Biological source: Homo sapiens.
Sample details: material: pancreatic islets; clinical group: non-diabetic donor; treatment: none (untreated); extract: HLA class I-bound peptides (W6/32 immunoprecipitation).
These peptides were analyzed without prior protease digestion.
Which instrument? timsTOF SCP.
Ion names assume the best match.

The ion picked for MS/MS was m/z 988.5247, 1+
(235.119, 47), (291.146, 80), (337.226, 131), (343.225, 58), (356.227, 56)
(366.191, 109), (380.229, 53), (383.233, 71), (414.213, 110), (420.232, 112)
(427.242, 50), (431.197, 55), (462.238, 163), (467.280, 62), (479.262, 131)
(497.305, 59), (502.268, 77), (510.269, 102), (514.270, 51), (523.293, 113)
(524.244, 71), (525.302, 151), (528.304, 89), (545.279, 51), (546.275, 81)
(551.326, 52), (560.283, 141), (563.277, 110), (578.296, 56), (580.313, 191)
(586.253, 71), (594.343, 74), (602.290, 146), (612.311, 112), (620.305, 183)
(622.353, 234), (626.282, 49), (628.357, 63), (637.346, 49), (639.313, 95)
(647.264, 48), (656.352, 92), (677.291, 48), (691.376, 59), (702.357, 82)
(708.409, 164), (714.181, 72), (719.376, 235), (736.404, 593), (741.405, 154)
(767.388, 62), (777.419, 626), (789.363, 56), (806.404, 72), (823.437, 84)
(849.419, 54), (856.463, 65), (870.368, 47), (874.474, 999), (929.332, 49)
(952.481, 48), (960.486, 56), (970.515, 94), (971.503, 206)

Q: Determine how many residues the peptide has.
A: The peptide is 10 residues long.

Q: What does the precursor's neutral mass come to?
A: 987.517 Da = 1 × (m/z − 1.00728).

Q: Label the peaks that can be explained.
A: 874.47 y9, 777.42 y8, 736.40 b8, 719.38 b8-NH3, 580.31 b6, 620.31 b7-NH3, 708.41 a8, 462.24 b5-NH3, 525.30 internal PGLTGV, 479.26 b5, 523.29 internal PPGLTG, 970.52 precursor-H2O, 823.44 b9, 806.40 b9-NH3, 856.46 y9-H2O

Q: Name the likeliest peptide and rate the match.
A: NPPGLTGVSF
How sure: 0.99
Runners-up: none in contention

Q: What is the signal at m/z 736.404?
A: What appears at m/z 736.404 is b8, namely the first 8 residues (NPPGLTGV), charge 1+.

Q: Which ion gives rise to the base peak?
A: m/z 874.474 is identified as y9, representing the last 9 residues (PPGLTGVSF), charge 1+.